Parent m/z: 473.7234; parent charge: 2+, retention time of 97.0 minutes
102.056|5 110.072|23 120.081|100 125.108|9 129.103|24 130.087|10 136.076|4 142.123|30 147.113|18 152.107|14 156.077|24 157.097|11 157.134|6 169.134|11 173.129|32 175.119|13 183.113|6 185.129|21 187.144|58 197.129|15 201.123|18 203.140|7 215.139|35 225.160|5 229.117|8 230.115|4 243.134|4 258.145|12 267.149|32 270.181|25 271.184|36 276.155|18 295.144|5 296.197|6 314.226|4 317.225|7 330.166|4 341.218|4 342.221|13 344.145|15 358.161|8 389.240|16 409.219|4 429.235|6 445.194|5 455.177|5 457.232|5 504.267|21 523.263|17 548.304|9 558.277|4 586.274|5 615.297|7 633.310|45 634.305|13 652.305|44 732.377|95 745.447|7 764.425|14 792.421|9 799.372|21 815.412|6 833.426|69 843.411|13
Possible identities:
1. FFENSFR (0.99)
Modifications: none
Chemical formula: C45H59N11O12
Mass error: -2.3 ppm
Intensity explained: 21%
Cleavages seen: 5 of 6
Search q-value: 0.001
From protein: Isoform 6 of Titin (TTN, Q8WZ42-6)
Taxon: Homo sapiens
Order not shown by the fragments: S5-F6
Marked peaks: 102.056 immonium E, 120.081 immonium F, 175.119 y1, 267.149 a2, 295.144 b2, 409.219 y3, 523.263 y4, 652.305 y5, 799.372 y6
Probable co-eluting peptide: LTVEDLEK, charge 2, m/z 473.76; its peaks: 147.113 y1, 215.139 b2, 276.155 y2, 389.240 y3, 504.267 y4, 558.277 b5, 633.310 y5, 732.377 y6, 833.426 y7

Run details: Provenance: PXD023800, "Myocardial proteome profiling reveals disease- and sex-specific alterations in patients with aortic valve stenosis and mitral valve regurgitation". Biological source: Homo sapiens. Experimental condition: run type: pooled QC; method: Q Exactive HF-X, label-free data-dependent acquisition, unfractionated. Proteolysis: trypsin. The peptide ions were fragmented by HCD.